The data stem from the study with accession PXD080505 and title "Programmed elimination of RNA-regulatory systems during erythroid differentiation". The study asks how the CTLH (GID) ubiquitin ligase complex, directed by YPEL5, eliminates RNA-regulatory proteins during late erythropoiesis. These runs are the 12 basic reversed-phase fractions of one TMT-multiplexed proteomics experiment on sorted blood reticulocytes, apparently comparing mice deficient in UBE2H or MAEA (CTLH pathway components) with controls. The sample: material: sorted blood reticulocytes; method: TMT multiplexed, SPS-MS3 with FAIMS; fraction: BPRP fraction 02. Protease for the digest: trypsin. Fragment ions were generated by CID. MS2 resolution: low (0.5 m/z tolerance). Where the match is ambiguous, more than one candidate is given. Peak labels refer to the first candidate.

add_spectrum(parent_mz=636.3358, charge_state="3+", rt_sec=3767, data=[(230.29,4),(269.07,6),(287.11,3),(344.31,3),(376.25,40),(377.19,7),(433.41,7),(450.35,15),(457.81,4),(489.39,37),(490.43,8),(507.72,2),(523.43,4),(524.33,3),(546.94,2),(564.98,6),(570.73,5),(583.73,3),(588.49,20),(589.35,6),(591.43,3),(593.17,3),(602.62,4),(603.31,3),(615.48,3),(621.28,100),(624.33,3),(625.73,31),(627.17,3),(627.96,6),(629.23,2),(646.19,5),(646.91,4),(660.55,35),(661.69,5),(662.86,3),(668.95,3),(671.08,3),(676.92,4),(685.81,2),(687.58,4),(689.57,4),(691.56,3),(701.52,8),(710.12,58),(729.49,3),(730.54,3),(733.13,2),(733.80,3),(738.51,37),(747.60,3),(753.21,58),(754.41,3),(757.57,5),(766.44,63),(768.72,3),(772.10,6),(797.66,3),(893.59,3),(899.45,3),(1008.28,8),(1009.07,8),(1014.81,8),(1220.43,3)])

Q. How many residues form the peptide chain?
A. A total of 14 residues.

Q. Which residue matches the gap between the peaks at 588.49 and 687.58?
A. Subtraction gives 99.09, which matches the residue mass of valine (V) (99.07).

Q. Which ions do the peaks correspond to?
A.
| m/z | ion |
|---|---|
| 376.25 | y1 |
| 489.39 | y2 |
| 588.49 | y3 |
| 687.58 | y4 |
| 899.45 | y6 |
| 450.35 | y6++ |
| 1014.81 | y7 |
| 893.59 | b7 |
| 1008.28 | b8 |
| 1220.43 | b10 |
| 660.55 | b11++ |
| 710.12 | b12++ |
| 766.44 | b13++ |
| 377.19 | y1 M+1 |
| 490.43 | y2 M+1 |

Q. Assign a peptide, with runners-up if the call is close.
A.
1. HFTVMNYDPDVVLK(tmt) - 99%

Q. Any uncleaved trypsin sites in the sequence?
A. No site was missed.

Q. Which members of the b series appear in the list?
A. b7, b8, b10, b11, b12 and b13.

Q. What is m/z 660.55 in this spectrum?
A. The peak at m/z 660.55 is b11++: the first 11 residues (HFTVMNYDPDV), charge 2+.

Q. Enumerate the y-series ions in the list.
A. y1, y2, y3, y4, y6 and y7.